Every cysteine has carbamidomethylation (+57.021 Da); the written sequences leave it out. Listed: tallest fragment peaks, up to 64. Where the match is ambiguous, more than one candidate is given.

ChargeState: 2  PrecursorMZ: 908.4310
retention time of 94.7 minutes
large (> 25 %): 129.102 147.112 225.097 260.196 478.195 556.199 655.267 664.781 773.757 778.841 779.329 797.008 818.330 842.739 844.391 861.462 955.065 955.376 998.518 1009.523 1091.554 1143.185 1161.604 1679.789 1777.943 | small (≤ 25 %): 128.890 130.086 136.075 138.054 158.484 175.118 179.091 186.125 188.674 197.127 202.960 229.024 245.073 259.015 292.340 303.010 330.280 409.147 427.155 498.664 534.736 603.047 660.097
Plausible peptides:
1. HSSDEVYHIMELDLK [99%]
PTMs: none
Elemental formula: C79H122N20O27S
Calculated monoisotopic mass: 1814.8509 Da
Precursor mass error: -1.9 ppm
Intensity explained: 56%
Cleavages seen: 10 of 14
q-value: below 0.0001
From protein: Failed axon connections homolog (MEDL_21447, A0A8S3RQK6)
Location: 187-201
Taxon: Mytilus edulis
Annotated peaks:
y1 +K	147.112
y2 +L	260.196
y7	861.462
y8 +H	998.518
y9 +Y	1161.604
b2 +HS	225.097
b4 +SD	427.155
b5 +E	556.199
b6 +V	655.267
b7 +Y	818.330
b8 +H	955.376
b8(2+)	478.195
b9(2+) +I	534.736
b11(2+) +ME	664.781
b13(2+) +LD	778.841
y1-H2O	129.102
y1-NH3	130.086
b4-H2O	409.147
int(DE)	245.073
imm. Y	136.075

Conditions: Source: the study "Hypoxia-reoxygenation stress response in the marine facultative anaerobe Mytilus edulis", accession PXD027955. Organism(s): Mytilus edulis. The sample: material: digestive gland mitochondria; extract: phosphoprotein enrichment; treatment: normoxic control. Cleavage enzyme: trypsin. Measured on Q Exactive.